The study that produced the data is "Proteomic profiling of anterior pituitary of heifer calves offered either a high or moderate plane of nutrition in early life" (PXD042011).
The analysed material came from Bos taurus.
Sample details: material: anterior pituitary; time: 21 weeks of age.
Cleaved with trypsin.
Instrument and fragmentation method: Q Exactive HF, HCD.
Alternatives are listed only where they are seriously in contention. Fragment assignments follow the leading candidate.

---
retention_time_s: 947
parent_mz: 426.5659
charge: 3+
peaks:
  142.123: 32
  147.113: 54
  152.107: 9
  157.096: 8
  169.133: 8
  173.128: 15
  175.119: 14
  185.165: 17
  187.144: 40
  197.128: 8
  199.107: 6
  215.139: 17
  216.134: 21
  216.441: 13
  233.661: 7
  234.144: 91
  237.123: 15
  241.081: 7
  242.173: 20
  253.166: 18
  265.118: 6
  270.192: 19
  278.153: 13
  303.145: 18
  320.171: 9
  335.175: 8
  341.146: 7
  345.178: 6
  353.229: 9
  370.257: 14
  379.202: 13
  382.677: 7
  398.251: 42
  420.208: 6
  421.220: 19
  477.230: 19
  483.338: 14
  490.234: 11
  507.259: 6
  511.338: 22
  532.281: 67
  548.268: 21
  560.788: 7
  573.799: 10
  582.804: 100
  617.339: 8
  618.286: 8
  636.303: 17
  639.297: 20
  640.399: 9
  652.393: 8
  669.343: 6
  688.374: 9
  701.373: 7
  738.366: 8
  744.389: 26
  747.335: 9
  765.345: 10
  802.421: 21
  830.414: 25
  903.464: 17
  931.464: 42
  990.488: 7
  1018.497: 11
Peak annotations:
ion	m/z
y1	147.11
a2	187.14
b2-H2O	197.13
b2	215.14
y2-H2O	216.13
y2	234.14
int TY-CO	237.12
int TY	265.12
int YR	320.17
y3-H2O	345.18
int RPV	353.23
y4	420.21
int TYR	421.22
y5	477.23
y10++	532.28
y6	548.27
y11-H2O++	573.80
y11++	582.80
y8	744.39
Matches:
- ITYRPVAGGESK	secure
Mods: none | Theoretical neutral mass: 1276.6776 Da | Error: -1.3 ppm | Bonds covered: 8 of 11 | Species: Bos taurus | Neutral mass: 1276.676 Da